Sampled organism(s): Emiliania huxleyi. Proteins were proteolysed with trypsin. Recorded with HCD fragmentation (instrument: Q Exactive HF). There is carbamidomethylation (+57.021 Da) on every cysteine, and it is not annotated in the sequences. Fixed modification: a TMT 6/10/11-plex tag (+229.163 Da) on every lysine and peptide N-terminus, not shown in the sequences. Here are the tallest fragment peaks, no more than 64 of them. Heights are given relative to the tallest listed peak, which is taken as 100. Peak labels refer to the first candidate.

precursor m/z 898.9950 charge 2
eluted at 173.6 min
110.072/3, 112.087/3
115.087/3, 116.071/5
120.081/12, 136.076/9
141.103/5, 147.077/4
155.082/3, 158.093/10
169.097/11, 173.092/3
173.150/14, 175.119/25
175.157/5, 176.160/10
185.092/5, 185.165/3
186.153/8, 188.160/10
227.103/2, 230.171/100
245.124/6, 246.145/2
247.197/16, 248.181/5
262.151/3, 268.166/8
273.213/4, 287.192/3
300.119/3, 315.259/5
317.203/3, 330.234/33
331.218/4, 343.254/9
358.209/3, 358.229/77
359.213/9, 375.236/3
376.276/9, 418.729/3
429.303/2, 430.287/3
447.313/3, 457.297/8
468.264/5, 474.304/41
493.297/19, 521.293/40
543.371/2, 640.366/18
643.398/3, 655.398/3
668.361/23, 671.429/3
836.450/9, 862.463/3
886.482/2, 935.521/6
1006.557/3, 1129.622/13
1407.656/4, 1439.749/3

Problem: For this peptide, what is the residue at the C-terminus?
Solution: Arginine [R].

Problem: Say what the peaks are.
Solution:
immonium R-NH3	112.09
immonium F	120.08
immonium Y	136.08
internal PA-CO	141.10
internal AT-H2O	155.08
y(1)-NH3	158.09
internal PA	169.10
internal AT	173.09
y(1)	175.12
tag ion	230.17
y(2)-NH3	245.12
y(2)	262.15
internal PAV	268.17
a(1)	330.23
y(3)-NH3	358.21
b(1)	358.23
y(3)	375.24
y(4)	474.30
a(2)	493.30
b(2)	521.29
a(3)	640.37
b(3)	668.36
b(5)	836.45
y(8)	862.46
b(6)	935.52
b(7)	1006.56
y(11)	1129.62
y(13)	1439.75

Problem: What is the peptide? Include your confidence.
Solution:
1. QYFPAVATTDVLSR [almost certain, 99%]